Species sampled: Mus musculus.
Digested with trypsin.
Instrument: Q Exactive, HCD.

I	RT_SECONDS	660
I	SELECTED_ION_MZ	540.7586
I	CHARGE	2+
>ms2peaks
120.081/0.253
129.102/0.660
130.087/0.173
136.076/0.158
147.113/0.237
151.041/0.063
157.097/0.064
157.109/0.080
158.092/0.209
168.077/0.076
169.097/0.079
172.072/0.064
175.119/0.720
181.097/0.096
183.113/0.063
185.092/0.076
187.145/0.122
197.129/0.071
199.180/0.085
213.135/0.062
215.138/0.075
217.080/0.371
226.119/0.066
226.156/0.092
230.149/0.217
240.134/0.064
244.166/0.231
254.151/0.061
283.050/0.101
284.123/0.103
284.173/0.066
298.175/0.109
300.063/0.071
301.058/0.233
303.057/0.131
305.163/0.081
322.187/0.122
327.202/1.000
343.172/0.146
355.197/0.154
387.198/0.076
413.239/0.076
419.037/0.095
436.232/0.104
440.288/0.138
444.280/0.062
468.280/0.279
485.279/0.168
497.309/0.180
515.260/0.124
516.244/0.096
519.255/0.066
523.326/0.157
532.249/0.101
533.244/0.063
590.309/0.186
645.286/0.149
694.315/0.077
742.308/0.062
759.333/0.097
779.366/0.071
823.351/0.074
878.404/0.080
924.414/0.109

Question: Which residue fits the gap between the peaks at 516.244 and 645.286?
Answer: The residue mass of glutamate (E) is 129.043, which matches the gap of 129.042.

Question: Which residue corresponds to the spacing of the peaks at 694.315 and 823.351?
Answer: Spacing 129.036 -> glutamate (E), residue mass 129.043.

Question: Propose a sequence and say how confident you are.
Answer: RTEEENFR
P(correct): 0.99

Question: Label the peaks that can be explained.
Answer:
mz,ion
120.081,Imm-F
157.109,y1-H2O
158.092,y1-NH3
175.119,y1
305.163,y2-NH3
322.187,y2
387.198,b3
436.232,y3
516.244,b4
532.249,parent-NH3 2+
645.286,b5
694.315,y5
742.308,b6-NH3
759.333,b6
823.351,y6
924.414,y7